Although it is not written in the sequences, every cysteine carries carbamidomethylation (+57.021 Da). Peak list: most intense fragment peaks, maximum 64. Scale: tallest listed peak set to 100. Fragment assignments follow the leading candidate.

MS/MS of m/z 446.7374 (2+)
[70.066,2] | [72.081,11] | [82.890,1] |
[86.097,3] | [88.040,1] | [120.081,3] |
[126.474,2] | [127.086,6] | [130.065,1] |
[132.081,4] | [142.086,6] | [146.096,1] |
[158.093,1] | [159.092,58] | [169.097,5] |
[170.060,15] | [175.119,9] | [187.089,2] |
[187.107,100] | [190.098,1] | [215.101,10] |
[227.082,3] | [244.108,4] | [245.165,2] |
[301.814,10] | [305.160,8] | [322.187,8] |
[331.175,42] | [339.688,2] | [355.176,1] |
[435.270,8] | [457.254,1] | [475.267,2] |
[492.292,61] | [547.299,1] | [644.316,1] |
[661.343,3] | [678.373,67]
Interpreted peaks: 72.081: imm(V) | 86.097: imm(L/I) | 88.040: a1 | 120.081: imm(F) | 158.093: y1-NH3 | 159.092: imm(W) | 175.119: y1 | 187.107: a2 | 215.101: b2 | 244.108: internal WG | 305.160: y2-NH3 | 322.187: y2 | 331.175: y5-NH3^2 | 339.688: y5^2 | 435.270: y3 | 475.267: y4-NH3 | 492.292: y4 | 661.343: y5-NH3 | 678.373: y5
Best hit: DVWGIFR
Chance of being right: 99%
Modified residues: none
Precursor error: -0.0 ppm
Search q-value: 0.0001
Protein match: serine--tRNA ligase (SMACR_07013, A0A8S8ZA81)
Residues the ladder does not order: D1-V2

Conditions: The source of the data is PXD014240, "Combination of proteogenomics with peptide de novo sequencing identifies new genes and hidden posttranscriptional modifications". The specimen is from Sordaria macrospora. The sample: strain: R19027 (wild type); genotype: wild type; genome: PRJNA391581; material: mycelium; time: 7 days; medium: BMM liquid medium; method: trypsin digestion, pH 8. Proteins were cut into peptides with trypsin.